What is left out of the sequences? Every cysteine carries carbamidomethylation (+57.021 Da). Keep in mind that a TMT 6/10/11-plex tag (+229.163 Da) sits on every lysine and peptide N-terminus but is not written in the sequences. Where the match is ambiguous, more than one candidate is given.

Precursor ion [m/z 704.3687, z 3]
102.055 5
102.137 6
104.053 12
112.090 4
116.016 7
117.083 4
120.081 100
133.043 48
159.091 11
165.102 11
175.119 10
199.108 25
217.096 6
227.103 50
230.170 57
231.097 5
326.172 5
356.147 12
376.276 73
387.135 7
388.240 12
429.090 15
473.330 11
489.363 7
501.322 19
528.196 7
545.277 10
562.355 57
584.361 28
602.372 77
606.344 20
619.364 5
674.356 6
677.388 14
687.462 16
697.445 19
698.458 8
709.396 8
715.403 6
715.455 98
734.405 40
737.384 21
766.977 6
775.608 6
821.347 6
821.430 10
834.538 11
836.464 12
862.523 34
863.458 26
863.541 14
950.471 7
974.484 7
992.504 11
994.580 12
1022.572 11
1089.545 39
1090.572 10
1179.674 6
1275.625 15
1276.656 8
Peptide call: ASLTLFCPEEGDWK
ID confidence: very high, 99%
Modified residues: only the fixed ones
Matched intensity: 76%
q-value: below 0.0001
Protein match: Microtubule-associated protein 1B (Map1b, P15205)
Species: Rattus norvegicus
Residues the ladder does not order: A1-S2
Matched peaks: E immonium = 102.06 | F immonium = 120.08 | C(cam) immonium = 133.04 | W immonium = 159.09 | PE-CO internal = 199.11 | PE internal = 227.10 | cleaved tag = 230.17 | PEE internal = 356.15 | y1+ = 376.28 | CPE internal = 387.14 | b2+ = 388.24 | a3+ = 473.33 | b3+ = 501.32 | PEEGD internal = 528.20 | y7++ = 545.28 | y2+ = 562.36 | b4-H2O+ = 584.36 | b4+ = 602.37 | y3+ = 677.39 | a5+ = 687.46 | b5-H2O+ = 697.45 | b5+ = 715.46 | y4+ = 734.41 | b6+ = 862.52 | y5+ = 863.46 | y6-H2O+ = 974.48 | y6+ = 992.50 | b7+ = 1022.57 | y7+ = 1089.55

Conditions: Source organism: Rattus norvegicus. Sample details: strain: INS-1E; material: cell lysate; medium: Krebs-Ringer bicarbonate HEPES buffer; multiplexed conditions: high glucose 16.7 mM and low glucose 2.5 mM at 5, 30 and 60 min. Protein cleavage by trypsin. The mass spectrometer was LTQ Orbitrap Elite.